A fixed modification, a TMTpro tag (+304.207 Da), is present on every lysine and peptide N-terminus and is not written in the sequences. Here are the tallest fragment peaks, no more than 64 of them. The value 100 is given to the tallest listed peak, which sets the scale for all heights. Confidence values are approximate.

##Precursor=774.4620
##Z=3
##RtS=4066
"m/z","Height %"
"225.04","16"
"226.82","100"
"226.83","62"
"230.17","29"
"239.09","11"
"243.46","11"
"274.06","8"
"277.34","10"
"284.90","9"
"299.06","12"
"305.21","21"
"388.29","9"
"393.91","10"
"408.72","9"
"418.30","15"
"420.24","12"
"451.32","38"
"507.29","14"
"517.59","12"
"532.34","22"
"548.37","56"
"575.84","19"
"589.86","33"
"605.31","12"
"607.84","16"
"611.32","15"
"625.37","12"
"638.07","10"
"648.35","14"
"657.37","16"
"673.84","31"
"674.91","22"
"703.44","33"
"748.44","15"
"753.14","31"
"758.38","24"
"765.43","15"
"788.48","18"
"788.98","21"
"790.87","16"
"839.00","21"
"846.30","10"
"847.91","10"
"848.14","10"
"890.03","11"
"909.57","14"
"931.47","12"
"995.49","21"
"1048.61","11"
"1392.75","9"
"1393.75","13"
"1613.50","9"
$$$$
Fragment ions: 451.32: y1 +K | 548.37: y2 +P | 909.57: y5 +FLT | 420.24: b1 +D | 607.84: b5^2+ | 657.37: b6^2+ +V | 305.21: whole tag
Rank 1: DKTNM[Oxidation]VVFLTPK
Assignment confidence: confident
Other contenders: -
Error: -0.2 ppm; Share of listed intensity explained: 17%; Bond coverage: 6 of 11; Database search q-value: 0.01; Species: Bdellovibrio bacteriovorus; Measured neutral mass: 2320.364 Da; Residues whose order the peaks leave open: K2-M5, F8-T10

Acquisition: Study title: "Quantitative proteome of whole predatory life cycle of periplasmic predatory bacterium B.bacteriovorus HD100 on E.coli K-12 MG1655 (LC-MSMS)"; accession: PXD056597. The material is from Bdellovibrio bacteriovorus HD100. Conditions of this sample: strain: HD100 and K-12 MG1655; material: cell pellet; genotype: wild type; medium: Ca/HEPES buffer. Protease used: trypsin. These spectra were measured on Orbitrap Fusion Lumos.